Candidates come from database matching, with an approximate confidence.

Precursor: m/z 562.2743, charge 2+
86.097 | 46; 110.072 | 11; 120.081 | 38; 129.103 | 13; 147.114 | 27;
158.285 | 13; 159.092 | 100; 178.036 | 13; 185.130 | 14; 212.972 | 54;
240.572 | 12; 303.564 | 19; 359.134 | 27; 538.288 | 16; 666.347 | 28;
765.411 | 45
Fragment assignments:
* 147.114 = y1
* 538.288 = y4
* 666.347 = y5
* 765.411 = y6
* 359.134 = b3
* 129.103 = y1-H2O
* 86.097 = imm. L/I
* 159.092 = imm. W
Proposed sequence: DGWVQDYIK
Estimated probability: 0.99
Formula: C52H74N12O16
Precursor error: -0.5 ppm
Matched intensity: 63%
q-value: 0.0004
From protein: Chemokine (C-C motif) ligand 14 (CCL14, Q29RR9)
Residues: 82-90
Organism: Bos taurus
Precursor neutral mass: 1122.534 Da
Order taken from the database: D1-W3, D6-I8

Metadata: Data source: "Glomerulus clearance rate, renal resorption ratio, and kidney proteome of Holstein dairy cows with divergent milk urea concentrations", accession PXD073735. This sample is of Bos taurus origin. Experimental condition: strain: German Holstein; material: kidney cortex and medulla; medium: total mixed ration, 15% crude protein. The peptides come from proteins digested with trypsin. The spectra were recorded on Q Exactive HF.